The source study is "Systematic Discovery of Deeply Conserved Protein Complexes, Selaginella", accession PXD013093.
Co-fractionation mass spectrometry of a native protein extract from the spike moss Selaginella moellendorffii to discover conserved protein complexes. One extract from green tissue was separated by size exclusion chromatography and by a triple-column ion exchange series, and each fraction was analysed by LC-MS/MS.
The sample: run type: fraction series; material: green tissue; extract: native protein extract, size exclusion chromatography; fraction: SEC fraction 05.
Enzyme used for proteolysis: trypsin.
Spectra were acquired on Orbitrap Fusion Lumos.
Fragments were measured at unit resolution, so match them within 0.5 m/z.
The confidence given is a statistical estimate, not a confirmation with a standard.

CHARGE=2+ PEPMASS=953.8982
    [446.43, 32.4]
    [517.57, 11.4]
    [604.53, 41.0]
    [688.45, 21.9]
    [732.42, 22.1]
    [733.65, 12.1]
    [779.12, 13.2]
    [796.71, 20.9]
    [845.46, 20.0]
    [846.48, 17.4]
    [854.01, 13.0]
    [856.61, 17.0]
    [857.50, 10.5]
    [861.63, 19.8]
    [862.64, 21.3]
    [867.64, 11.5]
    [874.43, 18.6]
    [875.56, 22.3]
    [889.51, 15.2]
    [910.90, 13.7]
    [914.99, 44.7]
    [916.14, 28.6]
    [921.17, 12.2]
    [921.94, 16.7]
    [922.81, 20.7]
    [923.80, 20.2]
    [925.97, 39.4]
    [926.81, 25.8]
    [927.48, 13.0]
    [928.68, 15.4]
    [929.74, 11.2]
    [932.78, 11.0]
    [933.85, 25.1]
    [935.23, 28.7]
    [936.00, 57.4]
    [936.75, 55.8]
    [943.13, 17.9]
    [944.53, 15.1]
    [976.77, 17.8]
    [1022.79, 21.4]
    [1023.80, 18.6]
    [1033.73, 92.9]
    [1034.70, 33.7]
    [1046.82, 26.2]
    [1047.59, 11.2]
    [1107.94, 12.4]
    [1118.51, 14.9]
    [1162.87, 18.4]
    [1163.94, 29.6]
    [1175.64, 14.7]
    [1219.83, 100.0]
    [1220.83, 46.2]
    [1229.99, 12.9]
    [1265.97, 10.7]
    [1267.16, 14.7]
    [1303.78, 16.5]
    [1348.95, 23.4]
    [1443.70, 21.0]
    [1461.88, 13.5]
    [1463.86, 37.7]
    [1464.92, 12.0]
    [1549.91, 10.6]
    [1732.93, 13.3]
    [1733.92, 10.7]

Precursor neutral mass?
First m/z − 1.00728, then × 2: 1905.782 Da.

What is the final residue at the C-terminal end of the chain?
Residue: arginine (R).

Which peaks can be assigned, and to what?
446.43: y4, 604.53: y6, 861.63: y8, 976.77: y9, 1033.73: y10, 1162.87: y11, 1219.83: y12, 1348.95: y13, 1463.86: y14, 796.71: y15^2, 854.01: y16^2, 688.45: b6, 874.43: b8, 1175.64: b11, 1303.78: b12, 1461.88: b14, 1732.93: b17, 1443.70: b14-H2O, 517.57: y5 or y10^2, 1034.70: y10 13C, 1220.83: y12 13C, 1464.92: y14 13C, 1733.92: b17 13C

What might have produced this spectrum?
  AEDQDEGEGDEQSASALR (near certain, 99%)

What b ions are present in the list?
b6, b8, b11, b12, b14 and b17.

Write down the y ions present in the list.
y4, y6, y8, y9, y10, y11, y12, y13, y14, y15 and y16.